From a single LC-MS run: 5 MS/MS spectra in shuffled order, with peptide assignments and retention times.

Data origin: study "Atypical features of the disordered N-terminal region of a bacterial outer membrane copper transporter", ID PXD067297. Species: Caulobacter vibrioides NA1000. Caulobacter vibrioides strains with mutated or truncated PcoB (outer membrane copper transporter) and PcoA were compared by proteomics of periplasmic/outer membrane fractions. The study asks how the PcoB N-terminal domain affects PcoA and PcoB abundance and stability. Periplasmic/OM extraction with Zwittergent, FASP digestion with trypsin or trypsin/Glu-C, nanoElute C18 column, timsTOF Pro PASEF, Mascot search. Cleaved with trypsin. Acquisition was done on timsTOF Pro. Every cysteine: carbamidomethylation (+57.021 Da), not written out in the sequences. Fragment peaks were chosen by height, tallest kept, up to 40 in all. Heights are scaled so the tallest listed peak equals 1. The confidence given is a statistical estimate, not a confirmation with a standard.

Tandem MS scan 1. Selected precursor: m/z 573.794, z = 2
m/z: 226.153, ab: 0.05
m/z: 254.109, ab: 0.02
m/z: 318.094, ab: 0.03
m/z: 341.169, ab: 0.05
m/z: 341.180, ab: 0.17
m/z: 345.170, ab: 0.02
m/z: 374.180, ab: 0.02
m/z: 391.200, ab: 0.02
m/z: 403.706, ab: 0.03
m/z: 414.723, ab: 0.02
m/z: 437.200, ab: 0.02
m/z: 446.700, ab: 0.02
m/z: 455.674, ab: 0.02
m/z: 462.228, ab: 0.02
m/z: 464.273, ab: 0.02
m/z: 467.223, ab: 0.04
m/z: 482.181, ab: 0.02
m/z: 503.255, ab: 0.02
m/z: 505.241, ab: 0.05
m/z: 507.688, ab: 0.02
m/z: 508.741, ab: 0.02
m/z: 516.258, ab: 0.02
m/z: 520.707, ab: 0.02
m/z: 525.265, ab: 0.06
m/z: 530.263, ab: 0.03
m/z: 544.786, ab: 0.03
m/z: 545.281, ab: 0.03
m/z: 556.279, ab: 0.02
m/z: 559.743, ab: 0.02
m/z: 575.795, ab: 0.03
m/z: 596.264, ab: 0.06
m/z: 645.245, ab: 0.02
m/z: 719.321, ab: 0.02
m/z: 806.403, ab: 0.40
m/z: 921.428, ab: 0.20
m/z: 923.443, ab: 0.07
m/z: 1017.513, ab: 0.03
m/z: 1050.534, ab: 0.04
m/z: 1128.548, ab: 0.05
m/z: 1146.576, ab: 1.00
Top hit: PKDPLEYER
Reliability: 0.99
Peak annotations: b2 at 226.153, b3 at 341.180, y6++ at 403.706, y3 at 467.223, y8-H2O++ at 516.258, y8++ at 525.265, y4 at 596.264, y6 at 806.403, y7 at 921.428, p at 1146.576
Eluted at 18.7 min

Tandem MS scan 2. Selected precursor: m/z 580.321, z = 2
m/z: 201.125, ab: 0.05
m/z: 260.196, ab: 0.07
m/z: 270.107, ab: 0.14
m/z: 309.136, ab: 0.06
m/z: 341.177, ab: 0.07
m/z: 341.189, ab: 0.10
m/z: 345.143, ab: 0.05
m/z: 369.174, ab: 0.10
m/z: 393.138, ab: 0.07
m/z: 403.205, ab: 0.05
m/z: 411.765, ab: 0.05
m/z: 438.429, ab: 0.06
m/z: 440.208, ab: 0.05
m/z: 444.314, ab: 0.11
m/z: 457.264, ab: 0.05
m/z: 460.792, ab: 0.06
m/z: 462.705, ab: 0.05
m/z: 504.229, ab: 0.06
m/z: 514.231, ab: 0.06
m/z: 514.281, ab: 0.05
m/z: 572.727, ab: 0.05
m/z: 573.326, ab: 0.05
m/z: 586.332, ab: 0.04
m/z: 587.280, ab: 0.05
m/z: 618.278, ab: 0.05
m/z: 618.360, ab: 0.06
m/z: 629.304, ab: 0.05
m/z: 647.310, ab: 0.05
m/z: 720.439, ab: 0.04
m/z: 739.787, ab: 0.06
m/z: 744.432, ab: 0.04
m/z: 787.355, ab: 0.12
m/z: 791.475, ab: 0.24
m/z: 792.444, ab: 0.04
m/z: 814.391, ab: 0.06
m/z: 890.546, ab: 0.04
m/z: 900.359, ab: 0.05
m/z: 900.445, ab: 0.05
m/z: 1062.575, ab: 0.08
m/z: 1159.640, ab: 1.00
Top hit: PGDVAFEALLK
Reliability: 0.99
Peak annotations: y2 at 260.196, b3 at 270.107, a4 at 341.177, b4 at 369.174, b5 at 440.208, y4 at 444.314, b6 at 587.280, y6 at 720.439, b8 at 787.355, y7 at 791.475, y8 at 890.546, b9 at 900.445, y10 at 1062.575
Eluted at 44.8 min

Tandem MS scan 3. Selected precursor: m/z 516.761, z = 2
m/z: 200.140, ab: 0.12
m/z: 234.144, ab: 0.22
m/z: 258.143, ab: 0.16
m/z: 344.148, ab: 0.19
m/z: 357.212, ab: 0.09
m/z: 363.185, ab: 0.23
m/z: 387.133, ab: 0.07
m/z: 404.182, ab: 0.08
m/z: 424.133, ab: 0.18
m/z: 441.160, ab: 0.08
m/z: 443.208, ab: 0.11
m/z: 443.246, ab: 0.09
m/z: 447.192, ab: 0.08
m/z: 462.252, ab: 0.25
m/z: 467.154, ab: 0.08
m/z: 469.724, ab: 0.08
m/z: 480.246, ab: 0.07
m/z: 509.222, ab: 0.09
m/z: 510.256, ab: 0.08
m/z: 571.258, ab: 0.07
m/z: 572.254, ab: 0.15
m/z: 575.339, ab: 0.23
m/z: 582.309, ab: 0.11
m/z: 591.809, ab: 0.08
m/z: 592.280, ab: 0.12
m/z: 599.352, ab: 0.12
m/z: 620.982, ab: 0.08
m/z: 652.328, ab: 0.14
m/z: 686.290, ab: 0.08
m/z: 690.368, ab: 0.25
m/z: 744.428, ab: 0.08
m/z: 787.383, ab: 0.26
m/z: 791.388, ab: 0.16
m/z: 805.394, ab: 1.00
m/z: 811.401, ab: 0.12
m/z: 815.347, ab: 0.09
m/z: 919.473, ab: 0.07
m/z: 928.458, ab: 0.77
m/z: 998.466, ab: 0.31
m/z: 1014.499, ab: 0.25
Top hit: NLDDLVEKS
Reliability: 0.99
Peak annotations: a2 at 200.140, y2 at 234.144, EK internal at 258.143, VEK internal at 357.212, y3 at 363.185, b4-NH3 at 441.160, y4 at 462.252, y5 at 575.339, b6-H2O at 652.328, y6 at 690.368, y7-H2O at 787.383, y7 at 805.394
Eluted at 28.6 min

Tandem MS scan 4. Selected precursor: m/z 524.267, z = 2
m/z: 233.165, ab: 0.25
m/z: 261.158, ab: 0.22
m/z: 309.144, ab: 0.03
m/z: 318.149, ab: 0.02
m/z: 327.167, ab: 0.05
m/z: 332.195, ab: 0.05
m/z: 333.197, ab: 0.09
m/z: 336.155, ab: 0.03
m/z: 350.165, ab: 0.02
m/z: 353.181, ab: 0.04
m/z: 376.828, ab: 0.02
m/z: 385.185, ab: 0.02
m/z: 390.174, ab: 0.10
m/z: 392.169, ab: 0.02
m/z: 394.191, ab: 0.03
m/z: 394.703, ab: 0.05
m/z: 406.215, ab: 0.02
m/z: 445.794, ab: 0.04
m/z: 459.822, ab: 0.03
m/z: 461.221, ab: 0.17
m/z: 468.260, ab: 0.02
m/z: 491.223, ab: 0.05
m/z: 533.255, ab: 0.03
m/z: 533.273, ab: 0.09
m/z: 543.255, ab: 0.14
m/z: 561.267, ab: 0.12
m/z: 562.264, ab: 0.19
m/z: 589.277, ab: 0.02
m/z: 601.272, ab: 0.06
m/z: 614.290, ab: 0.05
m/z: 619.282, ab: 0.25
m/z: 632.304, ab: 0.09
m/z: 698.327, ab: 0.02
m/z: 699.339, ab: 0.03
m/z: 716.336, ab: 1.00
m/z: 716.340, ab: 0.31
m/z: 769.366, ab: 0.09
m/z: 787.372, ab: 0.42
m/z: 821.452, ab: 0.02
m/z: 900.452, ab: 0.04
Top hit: FLAPGTAYAH
Reliability: 0.99
Peak annotations: a2 at 233.165, b2 at 261.158, APGT internal at 327.167, b3 at 332.195, TAY internal at 336.155, y8-H2O++ at 385.185, y3 at 390.174, y8++ at 394.191, y4 at 461.221, b5-H2O at 468.260, PGTAYA internal at 561.267, y5 at 562.264, y6-H2O at 601.272, y6 at 619.282, y7-H2O at 698.327, y7 at 716.336, y8-H2O at 769.366, y8 at 787.372, y9 at 900.452
Eluted at 27.5 min

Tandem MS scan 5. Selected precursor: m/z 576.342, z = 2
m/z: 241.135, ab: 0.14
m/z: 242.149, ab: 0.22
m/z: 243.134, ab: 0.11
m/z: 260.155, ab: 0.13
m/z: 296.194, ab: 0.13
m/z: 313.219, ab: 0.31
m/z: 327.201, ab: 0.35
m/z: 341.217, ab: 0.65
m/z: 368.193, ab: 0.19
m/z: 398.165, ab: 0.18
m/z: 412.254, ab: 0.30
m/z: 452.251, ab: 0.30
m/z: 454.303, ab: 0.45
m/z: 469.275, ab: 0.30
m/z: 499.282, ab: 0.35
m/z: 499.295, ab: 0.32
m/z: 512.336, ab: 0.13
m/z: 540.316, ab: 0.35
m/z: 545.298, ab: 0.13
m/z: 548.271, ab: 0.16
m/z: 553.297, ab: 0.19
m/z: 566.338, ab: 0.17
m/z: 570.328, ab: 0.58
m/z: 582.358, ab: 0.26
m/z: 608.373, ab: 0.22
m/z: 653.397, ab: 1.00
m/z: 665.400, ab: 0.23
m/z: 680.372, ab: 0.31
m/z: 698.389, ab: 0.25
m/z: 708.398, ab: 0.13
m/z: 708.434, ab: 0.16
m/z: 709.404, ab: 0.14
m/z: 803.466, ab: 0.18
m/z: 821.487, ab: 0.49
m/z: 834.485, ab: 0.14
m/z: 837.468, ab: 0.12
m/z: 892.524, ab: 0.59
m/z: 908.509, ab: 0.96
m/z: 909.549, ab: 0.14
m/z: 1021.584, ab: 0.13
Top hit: IAGVLQAPAAQL
Reliability: 0.99
Peak annotations: b3 at 242.149, y2-NH3 at 243.134, b4 at 341.217, QAPA internal at 368.193, VLQA internal at 412.254, b5 at 454.303, y5 at 499.282, y6-NH3 at 553.297, y6 at 570.328, b6 at 582.358, b7 at 653.397, y7 at 698.389, b9-H2O at 803.466, b9 at 821.487, b10 at 892.524, y11-NH3 at 1021.584
Eluted at 43.8 min